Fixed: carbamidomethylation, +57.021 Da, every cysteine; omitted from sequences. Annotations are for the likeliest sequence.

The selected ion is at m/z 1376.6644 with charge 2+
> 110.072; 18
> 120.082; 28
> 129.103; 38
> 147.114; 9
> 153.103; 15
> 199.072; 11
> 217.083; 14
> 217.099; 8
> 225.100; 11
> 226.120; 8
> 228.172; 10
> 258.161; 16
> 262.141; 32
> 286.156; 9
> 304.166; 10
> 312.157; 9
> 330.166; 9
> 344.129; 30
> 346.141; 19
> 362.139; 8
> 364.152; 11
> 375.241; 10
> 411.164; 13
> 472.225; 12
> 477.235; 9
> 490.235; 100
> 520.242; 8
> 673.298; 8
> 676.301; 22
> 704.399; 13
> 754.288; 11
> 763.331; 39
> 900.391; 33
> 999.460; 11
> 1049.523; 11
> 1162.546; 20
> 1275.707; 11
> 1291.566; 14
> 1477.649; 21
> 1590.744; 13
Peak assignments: imm(H) at 110.072 | imm(F) at 120.082 | y1-18 at 129.103 | y1 at 147.114 | int. SE-18 at 199.072 | int. SE at 217.083 | int. HS at 225.100 | b2 at 228.172 | y2 at 262.141 | int. SEL-18 at 312.157 | int. SEL at 330.166 | int. PMD at 344.129 | int. FSE-18 at 346.141 | int. FSE at 364.152 | b3 at 375.241 | int. HSGE at 411.164 | y4-18 at 472.225 | int. FSEL at 477.235 | y4 at 490.235 | y6 at 676.301 | b6 at 704.399 | y7 at 763.331 | y8 at 900.391 | y9 at 999.460 | b9 at 1049.523 | y11 at 1291.566 | y12 at 1477.649 | y13 at 1590.744
Best match: VKFSELSEELLWEYVHSGEPMDK (firm, 99%)
Precursor mass error: +1.5 ppm
Intensity explained: 81%
Backbone bonds with an ion: 14 of 22
Source protein: Probable bifunctional dTTP/UTP pyrophosphatase/methyltransferase protein (ASMTL, O95671)
Position in protein: 150-172
Organism: Homo sapiens
Measured neutral mass: 2751.314 Da
Residues whose order the peaks leave open: V1-K2, S4-L6, S7-E9, E13-Y14, G18-E19, P20-M21

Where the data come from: In terms of species, the sample is from Homo sapiens. Peptides were generated by digestion with trypsin. The fragments were produced by HCD.